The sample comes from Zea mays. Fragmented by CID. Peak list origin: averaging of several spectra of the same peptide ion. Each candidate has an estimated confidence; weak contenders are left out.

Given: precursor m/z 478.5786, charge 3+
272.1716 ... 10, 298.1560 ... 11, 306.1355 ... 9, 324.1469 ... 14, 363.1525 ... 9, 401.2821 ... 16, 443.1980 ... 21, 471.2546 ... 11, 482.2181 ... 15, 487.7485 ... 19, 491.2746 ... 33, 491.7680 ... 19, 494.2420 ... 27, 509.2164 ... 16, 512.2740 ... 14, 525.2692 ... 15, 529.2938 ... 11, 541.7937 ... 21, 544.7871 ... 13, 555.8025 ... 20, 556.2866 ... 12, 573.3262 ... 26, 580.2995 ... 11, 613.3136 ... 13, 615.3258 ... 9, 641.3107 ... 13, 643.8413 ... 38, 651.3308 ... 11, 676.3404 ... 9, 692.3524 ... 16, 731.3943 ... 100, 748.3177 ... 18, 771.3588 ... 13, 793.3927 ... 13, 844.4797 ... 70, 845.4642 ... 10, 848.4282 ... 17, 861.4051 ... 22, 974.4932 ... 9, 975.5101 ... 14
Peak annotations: 306.1355 (b(2)-H2O); 324.1469 (b(2)); 363.1525 (b(3)-H2O); 494.2420 (b(4)); 512.2740 (y(5)-NH3); 529.2938 (y(5)); 555.8025 (y(10)²⁺); 613.3136 (a(5)); 641.3107 (b(5)); 692.3524 (y(6)); 793.3927 (y(7))
Top hit: HWGIFTYDGLPK
Assignment confidence: 90%
Other candidates: -
Modifications: none
Order not shown by the fragments: H1-W2, G3-I4, D8-K12